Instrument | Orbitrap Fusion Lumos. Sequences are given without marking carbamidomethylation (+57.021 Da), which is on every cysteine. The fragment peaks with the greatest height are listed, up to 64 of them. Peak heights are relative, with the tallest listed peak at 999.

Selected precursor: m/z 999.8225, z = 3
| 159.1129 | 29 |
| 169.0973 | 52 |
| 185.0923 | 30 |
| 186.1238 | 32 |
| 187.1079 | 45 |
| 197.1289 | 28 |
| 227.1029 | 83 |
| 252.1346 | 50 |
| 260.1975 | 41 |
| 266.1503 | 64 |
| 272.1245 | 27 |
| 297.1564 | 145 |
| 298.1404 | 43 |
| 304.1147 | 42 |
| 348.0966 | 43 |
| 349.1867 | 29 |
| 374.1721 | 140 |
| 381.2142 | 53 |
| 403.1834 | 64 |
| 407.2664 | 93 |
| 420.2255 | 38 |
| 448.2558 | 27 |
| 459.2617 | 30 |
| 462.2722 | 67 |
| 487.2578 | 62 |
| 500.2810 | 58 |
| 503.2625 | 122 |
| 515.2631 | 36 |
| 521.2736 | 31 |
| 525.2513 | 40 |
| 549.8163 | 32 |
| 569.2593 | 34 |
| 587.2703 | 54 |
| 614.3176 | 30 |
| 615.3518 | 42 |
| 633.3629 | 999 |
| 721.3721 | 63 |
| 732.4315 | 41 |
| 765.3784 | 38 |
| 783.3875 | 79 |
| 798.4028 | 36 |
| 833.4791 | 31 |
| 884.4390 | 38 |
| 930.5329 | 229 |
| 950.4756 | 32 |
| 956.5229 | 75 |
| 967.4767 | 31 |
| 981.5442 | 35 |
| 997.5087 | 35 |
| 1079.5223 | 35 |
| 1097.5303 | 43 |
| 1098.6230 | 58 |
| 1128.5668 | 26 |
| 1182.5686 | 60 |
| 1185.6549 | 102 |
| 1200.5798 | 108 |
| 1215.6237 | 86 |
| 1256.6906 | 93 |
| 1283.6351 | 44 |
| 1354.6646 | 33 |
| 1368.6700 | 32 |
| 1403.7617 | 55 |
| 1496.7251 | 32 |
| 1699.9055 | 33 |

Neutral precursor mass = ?
That works out to 2996.446 Da: (m/z − 1.00728) × 3.

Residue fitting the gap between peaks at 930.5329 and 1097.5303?
Between the peaks lies a gap of 166.9974, matching serine (S) with phosphorylation, for which the residue mass is 166.9984.

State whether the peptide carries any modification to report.
Yes, this peptide has phosphorylation on S20.

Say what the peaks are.
159.11 (a2); 169.10 (b2-H2O); 185.09 (int(SP)); 187.11 (b2); 197.13 (int(PV)); 227.10 (int(PE)); 260.20 (y2); 272.12 (int(SPS)); 297.16 (int(PAQ)); 298.14 (b3-H2O); 304.11 (int(SES)); 374.17 (int(PEF)); 381.21 (int(PSPV)); 403.18 (b4); 407.27 (y3); 487.26 (int(PEFL)); 500.28 (y9-H3PO4²⁺); 515.26 (int(PAQFA)); 549.82 (y10-H3PO4²⁺); 569.26 (b6-H2O); 587.27 (b6); 614.32 (int(PVTTNT)); 615.35 (y5-H2O); 633.36 (y5); 732.43 (y6); 765.38 (b8-H2O); 783.39 (b8); 833.48 (y7); 884.44 (b9); 930.53 (y8); 967.48 (b10-H2O); 1079.52 (y9-H2O); 1097.53 (y9); 1098.62 (y10-H3PO4); 1182.57 (b12-H2O); 1185.65 (y11-H3PO4); 1200.58 (b12); 1256.69 (y12-H3PO4); 1283.64 (y11); 1354.66 (y12); 1368.67 (b14); 1403.76 (y13-H3PO4); 1496.73 (b15); 1699.91 (y16-H3PO4)

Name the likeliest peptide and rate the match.
VSESPSPVTTNTPAQFASVS(ph)PTVPEFLK (prob. 99%)

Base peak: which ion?
That peak, m/z 633.3629, is y5: the last 5 residues (PEFLK), charge 1+.

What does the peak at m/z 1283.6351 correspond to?
The peak at m/z 1283.6351 is assigned to y11, which represents the last 11 residues (SVSPTVPEFLK), charge 1+.

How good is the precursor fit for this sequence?
With a calculated m/z of 999.8213, the error comes to +1.2 ppm.

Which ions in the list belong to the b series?
b2, b4, b6, b8, b9, b12, b14 and b15.